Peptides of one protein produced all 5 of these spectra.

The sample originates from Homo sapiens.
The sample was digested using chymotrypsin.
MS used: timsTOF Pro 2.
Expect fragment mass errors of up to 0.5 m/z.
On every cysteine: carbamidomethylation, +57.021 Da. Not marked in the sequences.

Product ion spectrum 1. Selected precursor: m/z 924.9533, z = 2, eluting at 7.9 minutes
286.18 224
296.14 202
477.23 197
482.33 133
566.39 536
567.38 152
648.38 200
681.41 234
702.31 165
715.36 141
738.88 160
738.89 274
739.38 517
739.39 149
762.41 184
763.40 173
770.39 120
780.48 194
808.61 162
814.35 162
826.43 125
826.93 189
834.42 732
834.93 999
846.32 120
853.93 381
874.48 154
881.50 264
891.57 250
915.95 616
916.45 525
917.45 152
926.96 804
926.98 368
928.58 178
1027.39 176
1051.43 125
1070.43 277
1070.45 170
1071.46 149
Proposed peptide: GSLDGQGSEHTVDKKKY - 99%
Identified fragments: 566.39 y4 | 567.38 y4 iso1 | 681.41 y5 | 702.31 b8 | 738.89 y13++ | 762.41 y6-H2O | 780.48 y6 | 814.35 b9-NH3 | 834.42 b16++ | 881.50 y7 | 915.95 parent-H2O++ | 1051.43 b11-H2O

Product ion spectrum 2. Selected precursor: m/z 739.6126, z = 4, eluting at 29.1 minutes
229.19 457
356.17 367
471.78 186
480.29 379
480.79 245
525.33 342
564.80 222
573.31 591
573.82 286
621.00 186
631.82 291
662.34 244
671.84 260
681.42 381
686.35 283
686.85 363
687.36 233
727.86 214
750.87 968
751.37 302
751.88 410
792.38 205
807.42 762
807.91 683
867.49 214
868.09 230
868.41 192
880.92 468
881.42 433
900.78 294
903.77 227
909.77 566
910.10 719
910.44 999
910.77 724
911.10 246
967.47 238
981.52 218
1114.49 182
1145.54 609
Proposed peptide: RKLNFNGEGEPEELM[+15.9949]VDNWRPAQPL - 99%
Identified fragments: 229.19 y2 | 480.29 b8++ | 525.33 y5 | 573.31 b10++ | 621.00 b16+++ | 671.84 y11++ | 681.42 y6 | 686.35 b12++ | 750.87 b13++ | 807.42 b14++ | 867.49 y7 | 880.92 b15++ | 910.10 b23+++ | 981.52 y8 | 1145.54 b10

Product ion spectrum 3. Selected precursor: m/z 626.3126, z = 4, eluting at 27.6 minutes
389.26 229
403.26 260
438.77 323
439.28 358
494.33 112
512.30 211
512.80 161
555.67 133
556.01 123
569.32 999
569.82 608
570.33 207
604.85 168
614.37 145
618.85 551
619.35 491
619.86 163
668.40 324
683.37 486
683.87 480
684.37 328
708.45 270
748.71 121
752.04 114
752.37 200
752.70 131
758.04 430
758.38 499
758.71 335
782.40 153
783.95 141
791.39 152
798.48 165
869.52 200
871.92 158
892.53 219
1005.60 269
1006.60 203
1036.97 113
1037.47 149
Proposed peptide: RILNNGHAFNVEFDDSQDKAVL - 99%
Identified fragments: 403.26 b7++ | 512.30 b9++ | 569.32 b10++ or y10++ | 618.85 b11++ | 668.40 b6 | 683.37 y12++ or b12++ | 758.38 b20+++ | 791.39 b21+++ | 871.92 b15++ | 1005.60 b9-H2O | 1006.60 b9-H2O iso1 | 1037.47 b18++

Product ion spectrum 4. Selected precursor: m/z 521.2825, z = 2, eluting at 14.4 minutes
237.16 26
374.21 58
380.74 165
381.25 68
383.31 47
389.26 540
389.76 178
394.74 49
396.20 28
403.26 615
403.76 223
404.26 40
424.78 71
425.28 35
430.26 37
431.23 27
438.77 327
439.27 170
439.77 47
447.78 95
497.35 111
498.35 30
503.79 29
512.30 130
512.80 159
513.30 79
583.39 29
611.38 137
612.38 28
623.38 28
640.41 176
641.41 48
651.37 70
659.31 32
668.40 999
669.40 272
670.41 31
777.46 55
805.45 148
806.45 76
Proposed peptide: RILNNGHAF - 99%
Identified fragments: 237.16 y2 | 374.21 y3 | 383.31 b3 | 403.26 b7++ | 438.77 b8++ | 497.35 b4 | 498.35 b4 iso1 | 512.30 parent-H2O++ | 583.39 a5 | 611.38 b5 | 612.38 b5 iso1 | 640.41 a6 | 651.37 b6-NH3 | 659.31 y6 | 668.40 b6 | 669.40 b6 iso1 | 777.46 a7 | 805.45 b7 | 806.45 b7 iso1

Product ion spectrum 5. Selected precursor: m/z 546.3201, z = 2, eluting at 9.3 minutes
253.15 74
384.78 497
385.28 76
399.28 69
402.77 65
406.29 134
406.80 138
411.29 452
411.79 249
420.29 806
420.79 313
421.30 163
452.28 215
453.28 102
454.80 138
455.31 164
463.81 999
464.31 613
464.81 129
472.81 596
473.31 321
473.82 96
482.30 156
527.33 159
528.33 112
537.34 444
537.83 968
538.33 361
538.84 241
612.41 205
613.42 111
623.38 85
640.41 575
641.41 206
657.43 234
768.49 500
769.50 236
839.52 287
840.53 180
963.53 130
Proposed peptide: KNRQIKASF - 99%
Identified fragments: 253.15 y2 | 384.78 b6++ | 399.28 b3 | 420.29 b7++ | 452.28 y4 | 463.81 b8++ | 482.30 y8++ | 527.33 b4 | 537.34 parent-H2O++ | 612.41 a5 | 623.38 b5-NH3 | 640.41 b5 | 641.41 b5 iso1 | 768.49 b6 | 769.50 b6 iso1 | 839.52 b7 | 840.53 b7 iso1 | 963.53 y8

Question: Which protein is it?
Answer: Carbonic anhydrase 2 (CA2, P00918).

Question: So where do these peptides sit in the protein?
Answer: RILNNGHAF (58-66), RILNNGHAFNVEFDDSQDKAVL (58-79), GSLDGQGSEHTVDKKKY (98-114), RKLNFNGEGEPEELMVDNWRPAQPL (226-250), KNRQIKASF (251-259).

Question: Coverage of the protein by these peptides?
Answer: Coverage: 73 of 260 residues, 28%.